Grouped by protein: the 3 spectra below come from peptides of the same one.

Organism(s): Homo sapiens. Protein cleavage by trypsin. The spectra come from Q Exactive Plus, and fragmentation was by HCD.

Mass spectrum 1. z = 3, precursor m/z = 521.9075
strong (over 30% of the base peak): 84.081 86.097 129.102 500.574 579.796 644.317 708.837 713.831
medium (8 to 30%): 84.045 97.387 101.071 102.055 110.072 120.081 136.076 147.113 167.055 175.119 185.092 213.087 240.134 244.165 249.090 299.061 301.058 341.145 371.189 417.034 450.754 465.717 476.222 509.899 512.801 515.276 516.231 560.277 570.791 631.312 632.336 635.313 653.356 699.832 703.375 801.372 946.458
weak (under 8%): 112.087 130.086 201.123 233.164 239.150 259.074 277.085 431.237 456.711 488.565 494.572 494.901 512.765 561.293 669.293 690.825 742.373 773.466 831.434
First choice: M(ox)EEEERLAEQQR
Confidence: 0.99
Annotated peaks: [(84.045, "immonium E-H2O"), (86.097, "immonium L/I"), (101.071, "immonium Q"), (102.055, "immonium E"), (112.087, "immonium R-NH3"), (175.119, "y1"), (213.087, "b2-CH4SO"), (249.090, "a2"), (259.074, "b2-H2O"), (277.085, "b2"), (431.237, "y3"), (450.754, "y7++"), (500.574, "precursor-CH4SO+++"), (515.276, "y8++"), (516.231, "precursor-NH3+++"), (560.277, "y4"), (570.791, "y9-H2O++"), (579.796, "y9++"), (631.312, "y5"), (635.313, "y10-H2O++"), (644.317, "y10++"), (699.832, "y11-H2O++"), (708.837, "y11++")]

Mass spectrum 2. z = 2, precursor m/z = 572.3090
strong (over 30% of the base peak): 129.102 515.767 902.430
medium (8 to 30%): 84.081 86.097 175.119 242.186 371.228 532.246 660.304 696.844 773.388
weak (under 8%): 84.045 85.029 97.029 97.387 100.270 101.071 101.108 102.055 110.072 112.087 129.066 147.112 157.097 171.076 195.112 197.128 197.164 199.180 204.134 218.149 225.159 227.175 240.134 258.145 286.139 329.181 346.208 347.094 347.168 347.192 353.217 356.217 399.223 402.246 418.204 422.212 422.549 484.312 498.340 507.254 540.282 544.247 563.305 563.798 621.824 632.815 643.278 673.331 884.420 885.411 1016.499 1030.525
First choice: IKELQNAGDR
Confidence: 0.99
Annotated peaks: [(84.045, "immonium E-H2O"), (84.081, "immonium K-NH3"), (86.097, "immonium L/I"), (101.071, "immonium Q"), (101.108, "immonium K"), (102.055, "immonium E"), (112.087, "immonium R-NH3"), (129.066, "internal AG"), (175.119, "y1"), (225.159, "b2-NH3"), (240.134, "internal KE-H2O"), (242.186, "b2"), (258.145, "internal KE"), (347.168, "y3"), (353.217, "b3-H2O"), (371.228, "b3"), (418.204, "y4"), (484.312, "b4"), (507.254, "y9-NH3++"), (515.767, "y9++"), (532.246, "y5"), (563.305, "precursor-H2O++"), (563.798, "precursor-NH3++"), (643.278, "y6-NH3"), (660.304, "y6"), (773.388, "y7"), (884.420, "y8-H2O"), (885.411, "y8-NH3"), (902.430, "y8"), (1030.525, "y9")]

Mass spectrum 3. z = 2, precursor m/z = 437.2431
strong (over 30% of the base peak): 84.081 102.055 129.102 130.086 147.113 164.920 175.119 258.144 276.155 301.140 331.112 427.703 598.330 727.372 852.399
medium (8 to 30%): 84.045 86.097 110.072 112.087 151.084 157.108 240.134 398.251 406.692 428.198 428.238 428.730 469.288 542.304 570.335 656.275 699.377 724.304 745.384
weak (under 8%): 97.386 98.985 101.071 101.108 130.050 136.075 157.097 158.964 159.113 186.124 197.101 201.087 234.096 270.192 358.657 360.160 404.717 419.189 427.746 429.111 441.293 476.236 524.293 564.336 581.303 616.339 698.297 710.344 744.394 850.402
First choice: RLQAEEK
Confidence: 0.98
Annotated peaks: [(84.045, "immonium E-H2O"), (84.081, "immonium K-NH3"), (86.097, "immonium L/I"), (101.071, "immonium Q"), (101.108, "immonium K"), (102.055, "immonium E"), (112.087, "immonium R-NH3"), (129.102, "y1-H2O"), (130.086, "y1-NH3"), (147.113, "y1"), (258.144, "y2-H2O"), (270.192, "b2"), (276.155, "y2"), (398.251, "b3"), (428.238, "precursor-H2O++"), (428.730, "precursor-NH3++"), (441.293, "a4"), (469.288, "b4"), (476.236, "y4"), (570.335, "a5"), (581.303, "b5-NH3"), (598.330, "b5"), (699.377, "a6"), (710.344, "b6-NH3"), (727.372, "b6")]

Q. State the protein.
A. Plectin (PLEC, Q15149).